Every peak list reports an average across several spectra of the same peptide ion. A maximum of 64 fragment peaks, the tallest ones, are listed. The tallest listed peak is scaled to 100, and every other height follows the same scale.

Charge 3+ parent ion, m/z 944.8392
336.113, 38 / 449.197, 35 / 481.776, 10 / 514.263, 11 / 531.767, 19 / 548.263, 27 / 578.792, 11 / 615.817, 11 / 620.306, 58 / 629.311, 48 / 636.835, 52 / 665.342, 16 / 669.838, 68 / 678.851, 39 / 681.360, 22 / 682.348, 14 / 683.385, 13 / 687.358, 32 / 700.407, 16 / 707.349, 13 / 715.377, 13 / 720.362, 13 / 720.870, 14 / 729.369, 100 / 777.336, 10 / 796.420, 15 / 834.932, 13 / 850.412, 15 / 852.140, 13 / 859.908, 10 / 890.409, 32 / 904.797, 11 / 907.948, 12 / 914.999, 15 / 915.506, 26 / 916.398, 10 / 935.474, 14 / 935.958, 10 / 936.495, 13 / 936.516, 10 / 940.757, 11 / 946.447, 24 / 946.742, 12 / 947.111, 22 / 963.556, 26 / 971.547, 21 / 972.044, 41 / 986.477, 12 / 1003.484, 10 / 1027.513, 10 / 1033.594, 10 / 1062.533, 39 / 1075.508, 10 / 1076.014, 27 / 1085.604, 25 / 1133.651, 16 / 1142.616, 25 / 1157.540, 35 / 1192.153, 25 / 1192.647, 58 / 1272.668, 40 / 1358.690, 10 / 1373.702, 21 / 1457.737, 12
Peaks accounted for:
481.776: y10 2+
1033.594: y11
700.407: y15 2+
914.999: y19 2+
971.547: y20 2+
1085.604: y22 2+
1192.647: y24 2+
852.140: y26 3+
336.113: b3
449.197: b4
548.263: b5
935.958: b18 2+
986.477: b9-H2O
915.506: y19 2+ isotope
972.044: y20 2+ isotope
Peptide call: DYGIVDN[Deamidated]IIDEGKPGLVAPLAGSVPPPK [90%]
PTMs: deamidation on N7 | Molecular formula: C129H206N30O41 | Calculated mass: 2831.4957 Da | Explained intensity: 24% | Order not fixed by the main ion series: D1-Y2, N7-I8, D10-K13, P14-V17, P19-K28

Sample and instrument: Species sampled: Zea mays. The spectra were recorded with CID fragmentation.